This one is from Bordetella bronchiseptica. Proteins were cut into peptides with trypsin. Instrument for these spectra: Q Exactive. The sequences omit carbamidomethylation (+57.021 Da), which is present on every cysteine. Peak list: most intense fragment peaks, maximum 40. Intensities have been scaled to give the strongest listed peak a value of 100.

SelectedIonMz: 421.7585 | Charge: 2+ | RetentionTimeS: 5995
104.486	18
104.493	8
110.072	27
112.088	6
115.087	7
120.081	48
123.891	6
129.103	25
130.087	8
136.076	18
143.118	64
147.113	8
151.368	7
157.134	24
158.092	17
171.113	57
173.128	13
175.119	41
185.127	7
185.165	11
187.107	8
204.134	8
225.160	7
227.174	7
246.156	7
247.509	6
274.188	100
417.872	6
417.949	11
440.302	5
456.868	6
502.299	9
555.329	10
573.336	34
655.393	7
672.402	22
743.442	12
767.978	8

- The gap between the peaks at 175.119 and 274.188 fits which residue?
  The peaks are 99.069 apart, matching valine (V) with residue mass 99.068.

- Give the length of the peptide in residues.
  Residue count: 8.

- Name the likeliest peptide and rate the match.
  VAVAIDVR
Conf.: 0.99
Not ruled out: n/a

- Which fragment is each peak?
  - y1, 175.119
- y2, 274.188
- y4, 502.299
- y5, 573.336
- y6, 672.402
- y7, 743.442
- b2, 171.113
- y1-NH3, 158.092
- y5-H2O, 555.329
- a2, 143.118
- internal AI-CO, 157.134
- internal AI, 185.127
- imm. R-NH3, 112.088